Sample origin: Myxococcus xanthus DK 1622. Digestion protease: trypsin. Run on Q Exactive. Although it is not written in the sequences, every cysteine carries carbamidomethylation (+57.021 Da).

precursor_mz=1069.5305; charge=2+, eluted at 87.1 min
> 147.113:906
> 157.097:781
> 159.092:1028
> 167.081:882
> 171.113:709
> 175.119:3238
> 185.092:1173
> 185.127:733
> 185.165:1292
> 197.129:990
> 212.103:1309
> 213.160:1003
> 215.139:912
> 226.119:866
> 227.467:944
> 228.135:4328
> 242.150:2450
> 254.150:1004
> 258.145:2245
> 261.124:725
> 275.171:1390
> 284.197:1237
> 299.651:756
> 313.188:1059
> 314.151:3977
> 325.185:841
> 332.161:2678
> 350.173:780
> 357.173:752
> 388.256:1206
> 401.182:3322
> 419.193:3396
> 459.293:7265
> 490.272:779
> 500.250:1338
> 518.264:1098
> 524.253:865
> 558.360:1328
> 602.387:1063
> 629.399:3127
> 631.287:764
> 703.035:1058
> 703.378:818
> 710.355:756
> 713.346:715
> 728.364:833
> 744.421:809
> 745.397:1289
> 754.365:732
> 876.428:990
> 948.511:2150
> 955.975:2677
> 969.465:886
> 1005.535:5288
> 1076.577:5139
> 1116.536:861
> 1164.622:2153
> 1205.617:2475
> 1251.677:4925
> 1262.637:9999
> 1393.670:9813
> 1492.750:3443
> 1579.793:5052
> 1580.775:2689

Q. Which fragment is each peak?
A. y1+ at 147.113, internal PS-CO at 157.097, internal PS-H2O at 167.081, internal AV at 171.113, internal PS at 185.092, internal AL at 185.127, internal NP at 212.103, b2+ at 228.135, internal LQ at 242.150, y2-NH3+ at 258.145, y2+ at 275.171, internal VAL at 284.197, internal ALQ at 313.188, internal PSF-H2O at 314.151, b3+ at 325.185, internal PSF at 332.161, y3+ at 388.256, internal PSFS at 419.193, y4+ at 459.293, internal PSFSV at 518.264, y5+ at 558.360, y6+ at 629.399, b7-NH3+ at 728.364, y7+ at 744.421, b7+ at 745.397, b8+ at 876.428, y9+ at 948.511, y19++ at 955.975, y10+ at 1005.535, y11+ at 1076.577, y12+ at 1205.617, y13+ at 1262.637, y14+ at 1393.670, y15+ at 1492.750, y16+ at 1579.793

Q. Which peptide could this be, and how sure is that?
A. LNPSFSVMGEAGGFDAVALQK
P(correct): 99%
Lower-ranked matches: nothing close

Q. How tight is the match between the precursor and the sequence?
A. We calculate m/z 1069.5330, so the error is -2.3 ppm.